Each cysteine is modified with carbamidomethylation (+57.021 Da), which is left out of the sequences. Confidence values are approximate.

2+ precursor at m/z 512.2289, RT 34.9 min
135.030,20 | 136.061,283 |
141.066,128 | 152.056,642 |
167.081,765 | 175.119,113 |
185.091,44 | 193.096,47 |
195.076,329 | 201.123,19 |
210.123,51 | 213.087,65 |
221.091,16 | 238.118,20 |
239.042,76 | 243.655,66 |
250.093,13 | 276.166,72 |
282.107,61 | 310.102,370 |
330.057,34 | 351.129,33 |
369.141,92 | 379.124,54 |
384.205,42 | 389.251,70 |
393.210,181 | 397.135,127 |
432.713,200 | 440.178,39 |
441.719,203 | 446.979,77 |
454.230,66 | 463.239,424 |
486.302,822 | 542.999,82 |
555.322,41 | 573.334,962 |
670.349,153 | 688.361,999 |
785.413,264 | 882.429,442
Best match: AS(ph)PDSPLTR, 99%
Formula: C39H67N12O18P; Calculated mass: 1022.4434 Da; Precursor error: -0.1 ppm; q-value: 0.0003; Protein: Axin-2 (AXIN2, Q9Y2T1); Order taken from the database: A1-S2
Peak labels: y1 +R at 175.119, y2 +T at 276.166, y3 +L at 389.251, y4 +P at 486.302, y4++ at 243.655, y5 +S at 573.334, y6 +D at 688.361, y7 +P at 785.413, y7++ at 393.210, b2 +AS(ph) at 239.042, y5-H2O at 555.322, y6-H2O at 670.349, y7-H2O++ at 384.205, b2-H3PO4 at 141.066, b3-H3PO4 at 238.118, b5-H3PO4 at 440.178, p-H3PO4++ at 463.239, int SP-H2O at 167.081, int SP at 185.091, int PD at 213.087

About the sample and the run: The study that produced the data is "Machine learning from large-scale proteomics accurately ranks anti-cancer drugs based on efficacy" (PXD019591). Organism: Homo sapiens. Experimental condition: material: cancer cell line. The digesting enzyme was trypsin. The spectra were recorded on Q Exactive Plus.